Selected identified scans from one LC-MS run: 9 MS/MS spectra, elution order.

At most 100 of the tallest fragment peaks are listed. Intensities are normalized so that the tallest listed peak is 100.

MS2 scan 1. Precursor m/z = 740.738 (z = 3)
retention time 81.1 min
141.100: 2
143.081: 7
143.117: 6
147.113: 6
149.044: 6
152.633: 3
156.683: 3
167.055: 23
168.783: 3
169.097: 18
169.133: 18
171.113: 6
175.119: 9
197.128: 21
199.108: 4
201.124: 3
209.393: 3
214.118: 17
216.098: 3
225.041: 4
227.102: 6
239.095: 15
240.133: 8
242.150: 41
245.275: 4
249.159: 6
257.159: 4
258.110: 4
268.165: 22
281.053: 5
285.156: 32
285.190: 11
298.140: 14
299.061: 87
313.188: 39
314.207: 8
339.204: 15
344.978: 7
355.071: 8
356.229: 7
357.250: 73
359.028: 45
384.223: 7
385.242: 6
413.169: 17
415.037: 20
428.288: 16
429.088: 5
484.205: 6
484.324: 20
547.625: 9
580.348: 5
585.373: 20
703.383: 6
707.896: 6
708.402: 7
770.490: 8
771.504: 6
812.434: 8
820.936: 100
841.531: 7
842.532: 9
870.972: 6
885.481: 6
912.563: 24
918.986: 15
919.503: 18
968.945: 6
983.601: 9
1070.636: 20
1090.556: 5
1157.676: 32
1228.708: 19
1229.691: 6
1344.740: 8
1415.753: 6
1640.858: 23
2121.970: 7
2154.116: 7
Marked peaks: b2 143.081, y1 175.119, internal-AAA 214.118, internal-AAP 240.133, b3 242.150, internal-ADA 258.110, internal-APV 268.165, a4 285.190, internal-PEA 298.140, b4 313.188, internal-VAAP 339.204, a5 356.229, b5 384.223, internal-PEAD 413.169, internal-PEADA 484.205, y4 484.324, b7 580.348, y5 585.373, y14²⁺ 707.896, y14²⁺ iso1 708.402, y6 770.490, y16-NH3²⁺ 812.434, y16²⁺ 820.936, y7 841.531, y8 912.563, y18²⁺ 918.986, y9 983.601, y10 1070.636, y11 1157.676, y12 1228.708, y16 1640.858
Top candidate: AAVAAPVPEADASSAAAK(+57.02)TPVIR
Probability: 0.90
Also possible: none
Modifications: carbamidomethylation on K18; Formula: C96H162N28O32; Cleavages seen: 16 of 22; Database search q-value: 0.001; From protein: Translation initiation factor IF-2 (infB, Q6MMS6); Observed mass: 2219.192 Da

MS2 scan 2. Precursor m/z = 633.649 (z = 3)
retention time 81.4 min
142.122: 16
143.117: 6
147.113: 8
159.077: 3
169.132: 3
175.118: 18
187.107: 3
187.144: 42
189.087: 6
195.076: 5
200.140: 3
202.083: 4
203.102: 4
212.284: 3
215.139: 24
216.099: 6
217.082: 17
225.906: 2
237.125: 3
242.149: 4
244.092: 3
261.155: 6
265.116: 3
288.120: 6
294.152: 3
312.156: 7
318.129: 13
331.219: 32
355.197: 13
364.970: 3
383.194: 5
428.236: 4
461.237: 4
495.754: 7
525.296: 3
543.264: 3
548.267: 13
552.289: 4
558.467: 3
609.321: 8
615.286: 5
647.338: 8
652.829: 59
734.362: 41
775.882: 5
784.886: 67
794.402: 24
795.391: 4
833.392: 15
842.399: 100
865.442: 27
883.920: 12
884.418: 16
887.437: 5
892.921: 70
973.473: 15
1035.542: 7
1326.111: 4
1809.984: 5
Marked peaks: internal-SA 159.077, y1 175.118, a2 187.144, internal-TD-CO 189.087, internal-SN 202.083, b2 215.139, internal-TD 217.082, internal-TY-CO 237.125, internal-AIG 242.149, internal-TY 265.116, b3-H2O 312.156, internal-TDT 318.129, y2 331.219, y3-H2O 428.236, y9²⁺ 495.754, y10²⁺ 552.289, y5-NH3 615.286, y12²⁺ 652.829, y13²⁺ 734.362, y14-H2O²⁺ 775.882, y14²⁺ 784.886, y15-H2O²⁺ 833.392, y15²⁺ 842.399, y16-H2O²⁺ 883.920, y16-H2O²⁺ iso1 884.418, y16²⁺ 892.921, y9-NH3 973.473
Top candidate: ITDTYSNISSAIGEDRR isolated at M+1
Probability: 0.99
Also possible: none
Modifications: none; Formula: C78H128N24O31; Cleavages seen: 9 of 16; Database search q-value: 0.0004; From protein: Peptidase T (B9G79_04755, A0A1Z3N649); Observed mass: 1897.925 Da (M+1 peak)

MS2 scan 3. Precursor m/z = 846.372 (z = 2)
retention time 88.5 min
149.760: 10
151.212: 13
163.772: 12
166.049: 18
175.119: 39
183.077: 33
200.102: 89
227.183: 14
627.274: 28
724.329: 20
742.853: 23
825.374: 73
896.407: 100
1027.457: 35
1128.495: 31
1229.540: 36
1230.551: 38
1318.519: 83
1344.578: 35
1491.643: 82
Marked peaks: y1 175.119, b2-NH3 183.077, b2 200.102, y5 724.329, y6 825.374, y7 896.407, y8 1027.457, y9 1128.495, y10 1229.540, y10 iso1 1230.551, y11 1344.578, y12 1491.643
Top candidate: AQFDTTMATQYEER isolated at M+1
Probability: 0.99
Also possible: none
Modifications: none; Formula: C71H107N19O27S; Cleavages seen: 9 of 13; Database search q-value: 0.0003; From protein: VWFA domain-containing protein (B9G79_05385, A0A1Z3N6E4); Observed mass: 1690.729 Da (M+1 peak)

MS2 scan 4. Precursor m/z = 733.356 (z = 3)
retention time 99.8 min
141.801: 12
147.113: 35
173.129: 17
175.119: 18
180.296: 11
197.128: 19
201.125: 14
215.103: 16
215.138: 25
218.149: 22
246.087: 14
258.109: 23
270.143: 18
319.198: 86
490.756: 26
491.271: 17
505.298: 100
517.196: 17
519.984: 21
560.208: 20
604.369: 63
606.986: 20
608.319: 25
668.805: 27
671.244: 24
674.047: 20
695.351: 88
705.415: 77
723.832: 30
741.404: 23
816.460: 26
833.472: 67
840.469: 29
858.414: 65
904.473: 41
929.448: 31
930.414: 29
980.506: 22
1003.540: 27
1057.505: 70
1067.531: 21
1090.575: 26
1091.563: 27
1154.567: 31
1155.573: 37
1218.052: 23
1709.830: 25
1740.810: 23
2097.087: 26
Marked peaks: y1 147.113, y2-NH3 201.125, y2 218.149, internal-EQ 258.109, y3 319.198, y9²⁺ 490.756, y5 505.298, b5 560.208, y6 604.369, b6-NH3 671.244, y7 705.415, y8-NH3 816.460, y8 833.472, b8 930.414, y9 980.506, y10-CH4SO 1003.540, y10 1067.531, y11-CH4SO 1090.575, y11 1154.567, y11 iso1 1155.573
Top candidate: GEQNMQELISSM(+15.99)QTVSVTAK isolated at M+1
Probability: 0.99
Also possible: none
Modifications: oxidation on M12; Formula: C89H153N25O35S2; Cleavages seen: 12 of 19; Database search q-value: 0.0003; From protein: Methyl-accepting chemotaxis protein (trg, Q6MJZ4); Observed mass: 2197.046 Da (M+1 peak)

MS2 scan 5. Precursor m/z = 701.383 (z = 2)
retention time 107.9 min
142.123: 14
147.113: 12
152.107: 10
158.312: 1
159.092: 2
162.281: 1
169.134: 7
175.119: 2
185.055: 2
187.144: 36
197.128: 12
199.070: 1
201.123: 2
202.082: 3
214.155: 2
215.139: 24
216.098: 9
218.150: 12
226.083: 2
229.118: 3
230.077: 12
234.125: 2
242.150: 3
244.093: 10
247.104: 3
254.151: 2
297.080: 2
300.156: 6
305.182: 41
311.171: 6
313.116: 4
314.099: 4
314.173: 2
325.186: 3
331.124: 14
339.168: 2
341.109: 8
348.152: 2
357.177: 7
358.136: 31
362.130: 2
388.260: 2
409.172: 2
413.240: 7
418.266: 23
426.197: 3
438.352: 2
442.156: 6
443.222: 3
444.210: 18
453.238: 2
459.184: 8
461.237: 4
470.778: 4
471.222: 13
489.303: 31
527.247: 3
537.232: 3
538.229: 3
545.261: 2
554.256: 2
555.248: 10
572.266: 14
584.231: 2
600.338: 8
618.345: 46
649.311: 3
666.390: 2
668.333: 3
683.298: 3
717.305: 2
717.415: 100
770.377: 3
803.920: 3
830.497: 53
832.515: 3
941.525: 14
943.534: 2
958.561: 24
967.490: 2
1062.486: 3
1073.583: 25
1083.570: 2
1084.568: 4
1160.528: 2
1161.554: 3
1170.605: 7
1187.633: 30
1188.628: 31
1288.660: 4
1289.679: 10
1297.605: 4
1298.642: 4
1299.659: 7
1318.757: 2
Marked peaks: y1 147.113, a2 187.144, b2-H2O 197.128, y2-NH3 201.123, internal-ND-CO 202.082, internal-QI-CO 214.155, b2 215.139, internal-TN 216.098, y2 218.150, internal-VE 229.118, internal-ND 230.077, internal-QI 242.150, internal-DQ 244.093, internal-VEA 300.156, y3 305.182, b3-H2O 311.171, internal-TND-H2O 313.116, internal-EAL 314.173, internal-TND 331.124, internal-DQI 357.177, internal-NDQ 358.136, internal-IVEA 413.240, y4 418.266, b4-H2O 426.197, b4 444.210, internal-TNDQ 459.184, y9-H2O²⁺ 470.778, internal-NDQI 471.222, y5 489.303, b5-H2O 554.256, b5 572.266, y6-H2O 600.338, y6 618.345, y7 717.415, y8 830.497, y9-NH3 941.525, y9 958.561, y10 1073.583, y11-NH3 1170.605, y11 1187.633, y11 iso1 1188.628
Top candidate: LTNDQIVEALSAK
Probability: 0.99
Also possible: none
Modifications: none; Formula: C60H104N16O22; Cleavages seen: 11 of 12; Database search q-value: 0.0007; From protein: Large ribosomal subunit protein bL12 (rplL, Q6MJ06); Observed mass: 1400.751 Da

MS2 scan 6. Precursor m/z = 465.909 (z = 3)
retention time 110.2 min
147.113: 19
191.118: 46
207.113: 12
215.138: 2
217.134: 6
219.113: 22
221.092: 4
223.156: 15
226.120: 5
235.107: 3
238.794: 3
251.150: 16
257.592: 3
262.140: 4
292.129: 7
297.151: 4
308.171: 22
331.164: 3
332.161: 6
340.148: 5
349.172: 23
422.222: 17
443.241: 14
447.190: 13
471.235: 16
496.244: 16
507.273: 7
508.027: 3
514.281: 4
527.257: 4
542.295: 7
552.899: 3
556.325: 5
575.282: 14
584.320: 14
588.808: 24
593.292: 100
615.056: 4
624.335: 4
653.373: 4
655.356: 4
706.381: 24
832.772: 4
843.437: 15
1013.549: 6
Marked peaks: y1 147.113, a2 191.118, internal-AY-CO 207.113, b2 219.113, internal-YG 221.092, internal-LH-CO 223.156, internal-AY 235.107, internal-LH 251.150, y2 262.140, internal-AYG 292.129, y5²⁺ 297.151, internal-GLH 308.171, y3-H2O 331.164, internal-PFS 332.161, y3 349.172, y7²⁺ 422.222, internal-PFSD 447.190, internal-YGLH 471.235, y4 496.244, y9²⁺ 507.273, y5-H2O 575.282, y10²⁺ 588.808, y5 593.292, y11²⁺ 624.335, y6 706.381, y7 843.437, y9 1013.549
Top candidate: FAYGLHIPFSDK isolated at M+1
Probability: 0.99
Also possible: none
Modifications: none; Formula: C68H95N15O17; Cleavages seen: 10 of 11; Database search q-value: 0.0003; From protein: Signal peptidase I (lepB, Q6MPK0); Observed mass: 1394.705 Da (M+1 peak)

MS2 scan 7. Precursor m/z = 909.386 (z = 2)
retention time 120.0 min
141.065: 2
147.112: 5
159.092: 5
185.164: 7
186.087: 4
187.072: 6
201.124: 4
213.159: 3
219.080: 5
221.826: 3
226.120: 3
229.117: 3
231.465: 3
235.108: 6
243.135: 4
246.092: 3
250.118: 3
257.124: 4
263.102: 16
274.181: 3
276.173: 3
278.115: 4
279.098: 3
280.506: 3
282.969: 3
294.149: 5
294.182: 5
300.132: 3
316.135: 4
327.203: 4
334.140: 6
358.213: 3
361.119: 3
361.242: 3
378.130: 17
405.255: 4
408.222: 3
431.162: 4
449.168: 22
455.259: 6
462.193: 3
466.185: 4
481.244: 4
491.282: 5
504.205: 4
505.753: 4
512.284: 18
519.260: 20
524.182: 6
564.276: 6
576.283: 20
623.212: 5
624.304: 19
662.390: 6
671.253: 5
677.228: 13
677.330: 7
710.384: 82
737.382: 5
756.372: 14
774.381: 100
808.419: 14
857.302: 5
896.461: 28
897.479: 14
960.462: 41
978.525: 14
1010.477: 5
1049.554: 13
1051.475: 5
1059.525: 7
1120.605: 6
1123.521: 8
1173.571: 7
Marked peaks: y1 147.112, imm(W) 159.092, b2 187.072, y2 294.149, b3 334.140, internal-DMN 361.119, internal-DFD 378.130, b4-H2O 431.162, b4 449.168, y4-CH4SO 455.259, internal-PTGPQ 481.244, y5-CH4SO 512.284, y4 519.260, internal-DMNY 524.182, y5 576.283, b6-NH3 677.228, y6 677.330, y7-CH4SO 710.384, y7-H2O 756.372, y7 774.381, y8-CH4SO 896.461, y8 960.462, y9-CH4SO 1059.525, y9 1123.521, y10-CH4SO 1173.571
Top candidate: ADFDMNYWPTGPQM(+15.99)K isolated at M+1
Probability: 0.98
Also possible: none
Modifications: oxidation on M14; Formula: C81H113N19O25S2; Cleavages seen: 11 of 14; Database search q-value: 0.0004; From protein: Uncharacterized protein (Bd2738, Q6MJN4); Observed mass: 1816.757 Da (M+1 peak)

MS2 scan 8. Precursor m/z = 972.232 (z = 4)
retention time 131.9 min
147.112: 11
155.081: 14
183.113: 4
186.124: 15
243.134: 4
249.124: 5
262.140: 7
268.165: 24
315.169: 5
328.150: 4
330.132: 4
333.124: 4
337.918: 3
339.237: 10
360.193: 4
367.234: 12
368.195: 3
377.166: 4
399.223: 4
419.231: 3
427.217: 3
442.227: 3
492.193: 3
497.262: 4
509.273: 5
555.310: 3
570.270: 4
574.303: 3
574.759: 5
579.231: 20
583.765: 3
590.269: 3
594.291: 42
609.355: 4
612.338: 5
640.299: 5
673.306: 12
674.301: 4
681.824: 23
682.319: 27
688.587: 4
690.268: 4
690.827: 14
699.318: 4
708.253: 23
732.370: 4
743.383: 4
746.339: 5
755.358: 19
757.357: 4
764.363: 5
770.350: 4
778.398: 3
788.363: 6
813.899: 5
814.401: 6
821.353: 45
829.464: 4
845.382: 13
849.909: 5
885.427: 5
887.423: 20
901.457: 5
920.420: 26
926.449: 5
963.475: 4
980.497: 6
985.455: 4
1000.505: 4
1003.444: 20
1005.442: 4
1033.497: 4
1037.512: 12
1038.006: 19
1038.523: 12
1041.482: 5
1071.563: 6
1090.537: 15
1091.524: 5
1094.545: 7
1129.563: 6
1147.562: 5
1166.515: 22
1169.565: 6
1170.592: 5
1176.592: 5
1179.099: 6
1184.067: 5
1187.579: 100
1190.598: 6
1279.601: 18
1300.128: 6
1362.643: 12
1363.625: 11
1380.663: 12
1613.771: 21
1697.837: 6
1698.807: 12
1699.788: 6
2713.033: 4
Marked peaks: y1 147.112, internal-PG 155.081, internal-GK 186.124, internal-LE 243.134, internal-TF 249.124, y2 262.140, internal-PGL 268.165, b6-H2O²⁺ 328.150, internal-GSMG 333.124, internal-VPGL 367.234, y3 377.166, internal-TFVA 419.231, internal-PTEV 427.217, y4 492.193, b11-H2O²⁺ 574.759, y5 579.231, b11²⁺ 583.765, y11²⁺ 594.291, b12²⁺ 640.299, b6 673.306, b13-H2O²⁺ 681.824, y6-H2O 690.268, b13²⁺ 690.827, b14-H2O²⁺ 755.358, b14²⁺ 764.363, b15²⁺ 813.899, b15²⁺ iso1 814.401, y7 821.353, b8 845.382, y8 920.420, b10-H2O 985.455, b10 1003.444, y9 1033.497, y20²⁺ 1037.512, y20²⁺ iso1 1038.006, y10 1090.537, y22²⁺ 1129.563, b11 1166.515, y11-H2O 1169.565, y23-NH3²⁺ 1170.592, y23²⁺ 1179.099, y11 1187.579, b12 1279.601, b13-H2O 1362.643, b13 1380.663, y15 1613.771, b16 1697.837
Top candidate: TGETFHTASAYLTFVALGSMGKPTEVPGLVLESDDDK isolated at M+2
Probability: 0.99
Also possible: none
Modifications: none; Formula: C172H267N41O59S; Cleavages seen: 21 of 36; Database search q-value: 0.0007; From protein: Acyl-CoA thioester hydrolase (Bd1827, Q6MM21); Observed mass: 3884.899 Da (M+2 peak)

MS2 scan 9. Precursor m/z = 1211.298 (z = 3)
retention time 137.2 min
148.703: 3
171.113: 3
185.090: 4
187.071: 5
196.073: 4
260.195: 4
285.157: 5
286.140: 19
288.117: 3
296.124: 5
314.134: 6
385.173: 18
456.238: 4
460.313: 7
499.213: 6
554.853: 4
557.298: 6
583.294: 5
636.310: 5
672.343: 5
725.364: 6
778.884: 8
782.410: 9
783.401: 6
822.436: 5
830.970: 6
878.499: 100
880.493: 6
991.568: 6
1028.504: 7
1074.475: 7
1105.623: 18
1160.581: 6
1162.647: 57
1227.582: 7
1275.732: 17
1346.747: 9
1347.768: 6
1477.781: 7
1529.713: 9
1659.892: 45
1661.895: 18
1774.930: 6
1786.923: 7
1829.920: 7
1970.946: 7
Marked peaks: internal-LG 171.113, internal-PS 185.090, b2 187.071, y2 260.195, internal-VAN 285.157, b3 286.140, internal-SEA 288.117, internal-PSE-H2O 296.124, internal-PSE 314.134, internal-PSEA 385.173, b5 456.238, y4 460.313, b6 557.298, y8 878.499, y9 991.568, b11 1074.475, y10 1105.623, y11 1162.647, b13-NH3 1227.582, y12 1275.732, y13 1346.747, y16 1659.892, y35²⁺ 1786.923
Top candidate: GEVLGTNAM(+15.99)GQGIVTELVANPSEAIGNIPYSASLLK isolated at M+2
Probability: 0.85
Also possible: none
Modifications: oxidation on M9; Formula: C158H261N41O54S; Cleavages seen: 15 of 35; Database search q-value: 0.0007; From protein: Uncharacterized protein (B9G79_17555, A0A1Z3NCT6); Observed mass: 3630.872 Da (M+2 peak)

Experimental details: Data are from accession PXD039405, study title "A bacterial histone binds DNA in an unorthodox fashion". The sample: organism: Bdellovibrio bacteriovorus; material: cells; extract: whole cell extract; method: Q Exactive, HCD, 120 min gradient. Peptides were generated by digestion with trypsin. Fragmentation was carried out by HCD.